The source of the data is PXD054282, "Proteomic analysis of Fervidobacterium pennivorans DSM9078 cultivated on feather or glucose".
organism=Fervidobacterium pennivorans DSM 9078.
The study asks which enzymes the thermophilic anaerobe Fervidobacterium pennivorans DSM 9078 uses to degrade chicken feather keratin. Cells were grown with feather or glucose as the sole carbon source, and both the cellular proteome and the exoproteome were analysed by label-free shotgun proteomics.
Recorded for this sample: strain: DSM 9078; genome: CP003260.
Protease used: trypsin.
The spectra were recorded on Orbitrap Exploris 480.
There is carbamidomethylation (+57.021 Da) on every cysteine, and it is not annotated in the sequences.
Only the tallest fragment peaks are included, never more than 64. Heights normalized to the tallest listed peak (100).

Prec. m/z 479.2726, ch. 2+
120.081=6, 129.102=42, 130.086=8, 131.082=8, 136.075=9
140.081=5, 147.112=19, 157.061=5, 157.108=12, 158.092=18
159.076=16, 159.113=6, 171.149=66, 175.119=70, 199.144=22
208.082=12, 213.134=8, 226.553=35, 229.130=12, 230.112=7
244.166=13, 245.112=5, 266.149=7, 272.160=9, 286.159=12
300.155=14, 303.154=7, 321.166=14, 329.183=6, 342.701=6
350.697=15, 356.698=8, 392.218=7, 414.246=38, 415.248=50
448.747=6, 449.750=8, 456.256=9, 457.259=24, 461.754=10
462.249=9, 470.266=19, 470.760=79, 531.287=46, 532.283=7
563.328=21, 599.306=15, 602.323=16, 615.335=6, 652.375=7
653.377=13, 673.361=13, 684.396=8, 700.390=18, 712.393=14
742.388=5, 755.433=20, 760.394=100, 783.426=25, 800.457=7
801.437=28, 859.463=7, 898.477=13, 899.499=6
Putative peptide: RTHGFLAR
Conf.: 99%
Mods: none | Elemental formula: C42H68N16O10 | Calculated mass: 956.5304 Da | Intensity explained: 35% | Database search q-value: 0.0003 | From protein: Large ribosomal subunit protein bL34 (rpmH, H9UCT8) | Protein's organism: Fervidobacterium pennivorans | Stretches of unproven order: G4-F5
Assigned peaks: 175.119 (y1), 563.328 (y5), 700.390 (y6), 350.697 (y6++), 801.437 (y7), 599.306 (b5), 300.155 (b5++), 712.393 (b6), 356.698 (b6++), 783.426 (b7), 392.218 (b7++), 157.108 (y1-H2O), 158.092 (y1-NH3), 229.130 (y2-NH3), 684.396 (a6), 755.433 (a7), 470.266 (prec-H2O++), 470.760 (prec-NH3++), 120.081 (imm F)
Apparently also in the isolation window: VVSAAPSATR, charge 2, m/z 479.77; its peaks: 199.144 (b2), 531.287 (y5), 602.323 (y6), 673.361 (y7), 760.394 (y8), 859.463 (y9)